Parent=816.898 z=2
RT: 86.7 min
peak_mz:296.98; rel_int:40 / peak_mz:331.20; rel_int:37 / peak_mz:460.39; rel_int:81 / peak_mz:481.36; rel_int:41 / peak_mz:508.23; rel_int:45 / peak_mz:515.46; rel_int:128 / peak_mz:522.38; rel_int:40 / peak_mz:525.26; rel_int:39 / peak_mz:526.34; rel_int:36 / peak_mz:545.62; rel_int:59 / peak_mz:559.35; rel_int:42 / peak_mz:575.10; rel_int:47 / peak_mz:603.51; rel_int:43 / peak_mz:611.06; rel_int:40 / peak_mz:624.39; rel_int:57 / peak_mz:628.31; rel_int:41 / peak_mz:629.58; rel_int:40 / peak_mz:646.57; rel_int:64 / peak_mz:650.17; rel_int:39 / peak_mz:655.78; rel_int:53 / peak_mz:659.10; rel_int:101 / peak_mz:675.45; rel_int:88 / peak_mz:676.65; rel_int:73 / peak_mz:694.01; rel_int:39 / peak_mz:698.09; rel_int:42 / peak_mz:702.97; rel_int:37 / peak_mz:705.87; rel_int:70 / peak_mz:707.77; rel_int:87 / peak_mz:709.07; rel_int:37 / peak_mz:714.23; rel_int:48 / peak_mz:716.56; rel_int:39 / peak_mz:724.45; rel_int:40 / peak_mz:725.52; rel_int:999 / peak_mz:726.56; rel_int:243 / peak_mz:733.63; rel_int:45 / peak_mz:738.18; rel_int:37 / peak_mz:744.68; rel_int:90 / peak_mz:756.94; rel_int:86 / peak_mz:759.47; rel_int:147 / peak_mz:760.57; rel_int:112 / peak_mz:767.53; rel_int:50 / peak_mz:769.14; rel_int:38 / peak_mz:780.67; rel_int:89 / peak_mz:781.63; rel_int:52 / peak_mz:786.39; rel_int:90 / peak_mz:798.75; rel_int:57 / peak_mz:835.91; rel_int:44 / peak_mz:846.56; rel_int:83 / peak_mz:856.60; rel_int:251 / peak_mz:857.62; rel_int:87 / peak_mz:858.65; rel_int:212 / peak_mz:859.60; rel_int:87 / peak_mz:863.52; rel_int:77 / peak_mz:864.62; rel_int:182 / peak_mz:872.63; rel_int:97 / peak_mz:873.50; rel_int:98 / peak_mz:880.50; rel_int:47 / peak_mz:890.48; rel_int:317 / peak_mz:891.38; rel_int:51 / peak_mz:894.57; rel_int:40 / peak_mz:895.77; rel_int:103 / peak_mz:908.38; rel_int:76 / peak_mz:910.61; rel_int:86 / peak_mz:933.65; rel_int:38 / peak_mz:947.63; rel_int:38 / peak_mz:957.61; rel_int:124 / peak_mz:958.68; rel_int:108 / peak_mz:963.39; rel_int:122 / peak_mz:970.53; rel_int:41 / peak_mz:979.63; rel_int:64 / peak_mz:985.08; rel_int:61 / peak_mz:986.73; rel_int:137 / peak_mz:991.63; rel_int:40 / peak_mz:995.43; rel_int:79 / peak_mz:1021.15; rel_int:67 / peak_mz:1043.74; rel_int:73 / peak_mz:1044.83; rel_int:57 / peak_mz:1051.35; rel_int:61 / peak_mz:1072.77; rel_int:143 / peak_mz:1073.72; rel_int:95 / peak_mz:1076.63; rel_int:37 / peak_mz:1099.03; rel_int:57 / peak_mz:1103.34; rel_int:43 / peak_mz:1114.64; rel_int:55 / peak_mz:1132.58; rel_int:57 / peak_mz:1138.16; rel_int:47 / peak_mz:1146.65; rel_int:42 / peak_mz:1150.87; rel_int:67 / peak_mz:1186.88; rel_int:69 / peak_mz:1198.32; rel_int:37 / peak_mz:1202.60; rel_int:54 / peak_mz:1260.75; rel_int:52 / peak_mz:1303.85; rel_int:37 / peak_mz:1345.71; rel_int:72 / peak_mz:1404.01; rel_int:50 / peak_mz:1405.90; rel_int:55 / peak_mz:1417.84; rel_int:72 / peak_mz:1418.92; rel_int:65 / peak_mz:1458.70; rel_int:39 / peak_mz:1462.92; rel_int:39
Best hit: SQDTEDTMPIQVLR (99%)
Mods: none
Chemical formula: C67H113N19O26S
Backbone bonds with an ion: 9 of 13
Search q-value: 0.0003
Protein: Ubiquinol-cytochrome c reductase iron-sulfur subunit (JK351_04255, A0A8T5BX59)
Position in protein: 188-201
Organism: Haloferax volcanii
Order taken from the database: S1-Q2, T4-E5, P9-I10, Q11-V12
Identified fragments: 331.20 (b3); 515.46 (y4); 725.52 (y6); 726.56 (y6 M+1); 856.60 (y7); 857.62 (y7 M+1); 890.48 (b8-H2O); 908.38 (b8); 957.61 (y8); 1072.77 (y9); 1073.72 (y9 M+1); 1345.71 (b12); 1417.84 (y12); 1418.92 (y12 M+1); 1458.70 (b13)

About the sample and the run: The sample was obtained from Haloferax volcanii. Recorded for this sample: material: cytoplasmic extract, nickel affinity eluate; extract: His6-tag co-affinity isolation, tryptic digest. Enzyme: trypsin. MS/MS on LTQ Orbitrap Velos, fragmentation by CID. Fragments were measured at unit resolution, so match them within 0.5 m/z.